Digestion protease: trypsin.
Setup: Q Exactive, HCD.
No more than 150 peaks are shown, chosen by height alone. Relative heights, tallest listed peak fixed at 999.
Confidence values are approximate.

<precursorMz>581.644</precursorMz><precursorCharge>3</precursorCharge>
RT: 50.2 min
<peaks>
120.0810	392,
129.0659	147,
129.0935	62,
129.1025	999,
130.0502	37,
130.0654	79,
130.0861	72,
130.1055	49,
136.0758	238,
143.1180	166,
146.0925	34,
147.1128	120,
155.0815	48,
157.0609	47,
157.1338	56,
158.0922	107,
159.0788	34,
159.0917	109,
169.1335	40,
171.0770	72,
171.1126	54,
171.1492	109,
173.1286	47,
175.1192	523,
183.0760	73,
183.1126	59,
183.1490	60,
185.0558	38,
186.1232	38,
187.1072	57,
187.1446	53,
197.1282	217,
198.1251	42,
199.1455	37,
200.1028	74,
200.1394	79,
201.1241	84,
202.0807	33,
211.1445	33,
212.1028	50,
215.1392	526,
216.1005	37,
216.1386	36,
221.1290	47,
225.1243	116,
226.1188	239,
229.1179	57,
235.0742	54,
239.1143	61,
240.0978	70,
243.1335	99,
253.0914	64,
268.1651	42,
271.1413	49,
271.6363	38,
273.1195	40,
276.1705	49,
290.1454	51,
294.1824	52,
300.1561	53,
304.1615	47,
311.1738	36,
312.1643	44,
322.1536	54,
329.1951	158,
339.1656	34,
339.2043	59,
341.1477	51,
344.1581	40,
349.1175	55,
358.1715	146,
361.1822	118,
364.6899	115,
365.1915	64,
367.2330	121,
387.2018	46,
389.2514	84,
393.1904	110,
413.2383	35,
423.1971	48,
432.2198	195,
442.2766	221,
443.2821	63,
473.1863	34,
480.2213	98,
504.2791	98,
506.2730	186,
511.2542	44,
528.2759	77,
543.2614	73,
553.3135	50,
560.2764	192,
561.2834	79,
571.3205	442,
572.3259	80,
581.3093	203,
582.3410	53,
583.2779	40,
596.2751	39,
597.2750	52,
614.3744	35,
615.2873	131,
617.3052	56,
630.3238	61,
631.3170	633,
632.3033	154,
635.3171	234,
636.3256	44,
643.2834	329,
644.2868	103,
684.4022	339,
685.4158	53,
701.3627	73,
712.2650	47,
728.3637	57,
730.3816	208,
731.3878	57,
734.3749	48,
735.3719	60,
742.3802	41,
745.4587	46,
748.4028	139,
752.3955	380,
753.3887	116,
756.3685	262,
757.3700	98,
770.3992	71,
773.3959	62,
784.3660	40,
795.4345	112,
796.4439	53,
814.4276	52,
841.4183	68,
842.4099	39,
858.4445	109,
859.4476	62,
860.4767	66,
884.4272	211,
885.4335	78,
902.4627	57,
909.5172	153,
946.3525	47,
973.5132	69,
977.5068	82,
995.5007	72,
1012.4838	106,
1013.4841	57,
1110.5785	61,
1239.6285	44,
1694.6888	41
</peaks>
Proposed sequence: ELGIKNDPQLELAM[+15.9949]R 99%
Chemical formula: C74H127N21O25S
Calculated mass: 1741.9033 Da
Cleavages seen: 10 of 14
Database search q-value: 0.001
Stretches of unproven order: E1-L2, K5-D7, P8-Q9
Matched peaks:
* 175.12 = y1
* 322.15 = y2
* 393.19 = y3
* 506.27 = y4
* 635.32 = y5
* 748.40 = y6
* 973.51 = y8
* 243.13 = b2
* 300.16 = b3
* 413.24 = b4
* 770.40 = b7
* 995.50 = b9
* 158.09 = y1-NH3
* 329.20 = y3-CH4SO
* 442.28 = y4-CH4SO
* 571.32 = y5-CH4SO
* 617.31 = y5-H2O
* 684.40 = y6-CH4SO
* 730.38 = y6-H2O
* 858.44 = y7-H2O
* 909.52 = y8-CH4SO
* 742.38 = y13-NH3++
* 225.12 = b2-H2O
* 752.40 = b7-H2O
* 753.39 = b7-NH3
* 977.51 = b9-H2O
* 215.14 = a2
* 339.20 = internal-PQL
* 341.15 = internal-DPQ
* 358.17 = internal-KND
* 443.28 = y4-CH4SO M+1
* 572.33 = y5-CH4SO M+1
* 636.33 = y5 M+1
* 731.39 = y6-H2O M+1
* 859.45 = y7-H2O M+1